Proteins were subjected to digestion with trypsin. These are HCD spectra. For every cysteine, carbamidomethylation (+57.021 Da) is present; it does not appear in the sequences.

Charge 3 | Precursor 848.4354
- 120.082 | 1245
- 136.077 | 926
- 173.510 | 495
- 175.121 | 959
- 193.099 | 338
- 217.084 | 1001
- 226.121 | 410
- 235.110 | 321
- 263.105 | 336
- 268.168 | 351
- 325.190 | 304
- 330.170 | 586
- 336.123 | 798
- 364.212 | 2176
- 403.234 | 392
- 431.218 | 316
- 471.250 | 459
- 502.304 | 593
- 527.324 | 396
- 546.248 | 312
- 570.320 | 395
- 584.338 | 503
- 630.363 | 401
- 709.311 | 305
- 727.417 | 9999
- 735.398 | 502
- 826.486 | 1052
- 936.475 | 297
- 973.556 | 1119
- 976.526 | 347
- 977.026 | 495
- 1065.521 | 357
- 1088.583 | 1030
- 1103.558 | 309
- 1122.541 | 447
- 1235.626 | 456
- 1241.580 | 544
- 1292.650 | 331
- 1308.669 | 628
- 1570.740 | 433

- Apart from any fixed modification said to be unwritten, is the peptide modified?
  No.

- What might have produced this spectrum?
  TDITDYKVEGIGYDFVPQVLDR
Probability: 0.99

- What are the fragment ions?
  * 120.082 = imm(F)
* 136.077 = imm(Y)
* 175.121 = y1+
* 217.084 = b2+
* 226.121 = PQ internal
* 235.110 = DF-CO internal
* 263.105 = DF internal
* 325.190 = VPQ internal
* 330.170 = b3+
* 336.123 = GYD internal
* 364.212 = y6++
* 403.234 = y3+
* 431.218 = b4+
* 502.304 = y4+
* 546.248 = b5+
* 630.363 = y5+
* 709.311 = b6+
* 727.417 = y6+
* 826.486 = y7+
* 936.475 = b8+
* 973.556 = y8+
* 1065.521 = b9+
* 1088.583 = y9+
* 1122.541 = b10+
* 1235.626 = b11+
* 1292.650 = b12+
* 1308.669 = y11+
* 1570.740 = b14+

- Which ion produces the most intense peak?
  m/z 727.417 is due to y6+, that is, the last 6 residues (PQVLDR), charge 1+.

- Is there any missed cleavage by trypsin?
  missed=1; after K7.